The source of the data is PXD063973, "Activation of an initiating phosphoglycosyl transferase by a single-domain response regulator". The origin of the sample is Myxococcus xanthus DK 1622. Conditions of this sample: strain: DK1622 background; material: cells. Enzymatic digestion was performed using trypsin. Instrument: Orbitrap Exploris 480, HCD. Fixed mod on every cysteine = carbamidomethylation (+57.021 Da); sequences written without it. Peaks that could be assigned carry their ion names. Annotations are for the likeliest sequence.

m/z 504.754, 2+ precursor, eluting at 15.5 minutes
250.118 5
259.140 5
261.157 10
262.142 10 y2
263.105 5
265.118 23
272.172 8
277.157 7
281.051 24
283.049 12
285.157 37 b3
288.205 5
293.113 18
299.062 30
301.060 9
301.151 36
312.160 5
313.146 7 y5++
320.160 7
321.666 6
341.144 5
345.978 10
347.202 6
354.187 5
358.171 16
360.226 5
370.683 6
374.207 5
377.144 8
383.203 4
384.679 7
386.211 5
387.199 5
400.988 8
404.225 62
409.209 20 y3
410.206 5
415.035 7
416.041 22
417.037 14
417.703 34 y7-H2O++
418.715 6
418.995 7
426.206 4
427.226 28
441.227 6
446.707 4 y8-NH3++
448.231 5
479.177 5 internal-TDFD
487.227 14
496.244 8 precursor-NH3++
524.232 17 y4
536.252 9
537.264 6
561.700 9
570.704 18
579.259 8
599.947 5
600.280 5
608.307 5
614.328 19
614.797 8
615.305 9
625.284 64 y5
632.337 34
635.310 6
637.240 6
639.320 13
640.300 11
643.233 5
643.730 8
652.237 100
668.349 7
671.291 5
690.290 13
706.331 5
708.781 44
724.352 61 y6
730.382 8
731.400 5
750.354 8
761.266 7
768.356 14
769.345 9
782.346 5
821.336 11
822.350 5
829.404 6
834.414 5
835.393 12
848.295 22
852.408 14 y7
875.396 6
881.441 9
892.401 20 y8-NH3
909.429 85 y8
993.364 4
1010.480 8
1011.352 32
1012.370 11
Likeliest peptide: VGQVTDFDK, probability 0.99
Molecular formula: C44H69N11O16 | Intensity explained: 27% | Protein match: DNA-directed RNA polymerase subunit alpha (rpoA, Q1D748) | Residues: 195-203 | Protein's organism: Myxococcus xanthus | Precursor neutral mass: 1007.493 Da | Residues whose order the peaks leave open: D8-K9